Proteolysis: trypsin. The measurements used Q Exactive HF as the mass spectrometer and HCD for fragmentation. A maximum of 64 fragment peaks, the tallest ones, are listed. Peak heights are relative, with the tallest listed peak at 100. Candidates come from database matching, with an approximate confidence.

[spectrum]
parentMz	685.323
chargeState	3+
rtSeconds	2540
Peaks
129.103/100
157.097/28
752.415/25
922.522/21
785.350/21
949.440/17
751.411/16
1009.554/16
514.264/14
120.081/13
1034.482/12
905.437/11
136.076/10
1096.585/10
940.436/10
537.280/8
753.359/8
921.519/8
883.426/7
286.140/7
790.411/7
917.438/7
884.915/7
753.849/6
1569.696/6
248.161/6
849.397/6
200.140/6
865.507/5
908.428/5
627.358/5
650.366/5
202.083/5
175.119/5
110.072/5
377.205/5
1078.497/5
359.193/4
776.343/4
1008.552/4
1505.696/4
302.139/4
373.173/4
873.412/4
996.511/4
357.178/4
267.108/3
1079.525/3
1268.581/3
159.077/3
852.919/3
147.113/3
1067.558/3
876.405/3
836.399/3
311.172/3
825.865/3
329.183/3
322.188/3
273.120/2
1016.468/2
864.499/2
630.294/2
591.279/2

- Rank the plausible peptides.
  GVEAKPGM(+15.99)SFEDYIHETK (very high, 98%)

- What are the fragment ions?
  imm H 110.072
imm F 120.081
a2 129.103
imm Y 136.076
y1 147.113
b2 157.097
internal-AK 200.140
y2 248.161
internal-HE 267.108
b3 286.140
b7-H2O^2 311.172
a4 329.183
b4 357.178
y3-H2O 359.193
y3 377.205
y4 514.264
y9^2 591.279
y13-H2O^2 776.343
y13^2 785.350
y6 790.411
y14^2 849.397
y15-CH4SO^2 852.919
b9 873.412
y15-NH3^2 876.405
y15^2 884.915
y7 905.437
y16-CH4SO^2 917.438
y16-H2O^2 940.436
y16^2 949.440
y8-H2O 1016.468
y8 1034.482
y10 1268.581
y13-CH4SO 1505.696
y13 1569.696

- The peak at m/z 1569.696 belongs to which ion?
  m/z 1569.696 represents y13, namely the last 13 residues (PGMSFEDYIHETK), charge 1+.

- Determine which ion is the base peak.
  m/z: 129.103 | Ion: a2 | Description: the first 2 residues (GV), charge 1+, minus CO

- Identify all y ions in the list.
  y1, y2, y3, y4, y6, y7, y8, y9, y10, y13, y14, y15 and y16.